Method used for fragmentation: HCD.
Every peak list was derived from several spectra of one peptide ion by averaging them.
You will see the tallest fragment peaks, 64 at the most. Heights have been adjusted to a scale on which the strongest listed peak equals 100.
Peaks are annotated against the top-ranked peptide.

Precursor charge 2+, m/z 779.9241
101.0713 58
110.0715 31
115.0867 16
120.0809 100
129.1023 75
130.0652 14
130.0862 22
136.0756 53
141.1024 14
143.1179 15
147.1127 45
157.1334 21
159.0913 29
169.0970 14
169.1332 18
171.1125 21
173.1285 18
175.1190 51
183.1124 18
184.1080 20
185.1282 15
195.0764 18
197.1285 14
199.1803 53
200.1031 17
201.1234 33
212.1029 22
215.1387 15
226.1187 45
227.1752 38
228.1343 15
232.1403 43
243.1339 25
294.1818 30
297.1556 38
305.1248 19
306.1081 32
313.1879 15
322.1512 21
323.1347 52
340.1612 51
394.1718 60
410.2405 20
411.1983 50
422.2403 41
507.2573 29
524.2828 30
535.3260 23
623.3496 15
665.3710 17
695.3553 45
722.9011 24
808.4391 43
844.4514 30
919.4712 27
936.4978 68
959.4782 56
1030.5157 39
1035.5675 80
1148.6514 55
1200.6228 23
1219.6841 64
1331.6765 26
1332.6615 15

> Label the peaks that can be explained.
y1 147.1127, y2 294.1818, y4 422.2403, y5 535.3260, y6 695.3553, y7 808.4391, y8 936.4978, y9 1035.5675, y10 1148.6514, y11 1219.6841, y13²⁺ 722.9011, b2 212.1029, b3 340.1612, b4 411.1983, b5 524.2828, b6 623.3496, y1-H2O 129.1023, y1-NH3 130.0862, y8-NH3 919.4712, b2-NH3 195.0764, b3-H2O 322.1512, b3-NH3 323.1347, b4-NH3 394.1718, b5-NH3 507.2573, a2 184.1080, LG-CO internal 143.1179, AL-CO internal 157.1334, LG internal 171.1125, AL internal 185.1282, QA internal 200.1031, PQ internal 226.1187, VQ internal 228.1343, PQA internal 297.1556, QAL internal 313.1879, PQAL internal 410.2405, Q immonium 101.0713, F immonium 120.0809

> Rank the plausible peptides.
* NPQALVQLC(+57.02)LGAFK (confidence 99%)

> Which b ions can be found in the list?
b2, b3, b4, b5 and b6.

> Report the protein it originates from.
Uncharacterized protein YjjI (yjjI, P37342), residues 432 to 445.

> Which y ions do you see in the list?
y1, y2, y4, y5, y6, y7, y8, y9, y10, y11 and y13.